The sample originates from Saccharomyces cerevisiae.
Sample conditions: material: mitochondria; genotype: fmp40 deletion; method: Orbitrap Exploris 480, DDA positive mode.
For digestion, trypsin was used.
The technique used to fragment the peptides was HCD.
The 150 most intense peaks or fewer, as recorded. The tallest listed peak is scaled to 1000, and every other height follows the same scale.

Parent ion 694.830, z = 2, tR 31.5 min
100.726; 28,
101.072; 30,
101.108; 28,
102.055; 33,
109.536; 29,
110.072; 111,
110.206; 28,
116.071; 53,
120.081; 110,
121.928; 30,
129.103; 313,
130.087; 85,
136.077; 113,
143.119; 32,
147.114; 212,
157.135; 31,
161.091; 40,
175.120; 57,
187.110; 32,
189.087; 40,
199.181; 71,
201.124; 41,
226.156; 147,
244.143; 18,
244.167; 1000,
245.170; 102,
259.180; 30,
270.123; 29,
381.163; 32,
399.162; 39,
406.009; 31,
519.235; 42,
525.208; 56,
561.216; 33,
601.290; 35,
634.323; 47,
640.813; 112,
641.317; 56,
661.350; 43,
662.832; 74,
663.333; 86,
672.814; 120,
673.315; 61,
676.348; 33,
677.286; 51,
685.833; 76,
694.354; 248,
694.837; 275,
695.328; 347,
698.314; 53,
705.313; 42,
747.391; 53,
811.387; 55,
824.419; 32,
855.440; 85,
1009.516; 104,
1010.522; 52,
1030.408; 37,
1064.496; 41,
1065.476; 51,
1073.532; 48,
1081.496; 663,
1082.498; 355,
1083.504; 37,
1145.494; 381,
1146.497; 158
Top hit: STFNQIAVM[Oxidation]DPK, carrying a sodium ion in place of a proton (+21.982 Da) at an undetermined site - doubtful
Measured neutral mass: 1387.645 Da
Peak labels: y1 (147.114); y2 (244.167); y6 (698.314); y7 (811.387); b2 (189.087); b10 (1145.494); y1-H2O (129.103); y1-NH3 (130.087); y2-H2O (226.156); b10-CH4SO (1081.496); a2 (161.091); p-CH4SO++ (662.832); p-H2O++ (685.833); Q immonium (101.072); K immonium (101.108); F immonium (120.081); y2 M+1 (245.170); p-CH4SO++ M+1 (663.333); b10-CH4SO M+1 (1082.498); b10-CH4SO M+2 (1083.504); b10 M+1 (1146.497)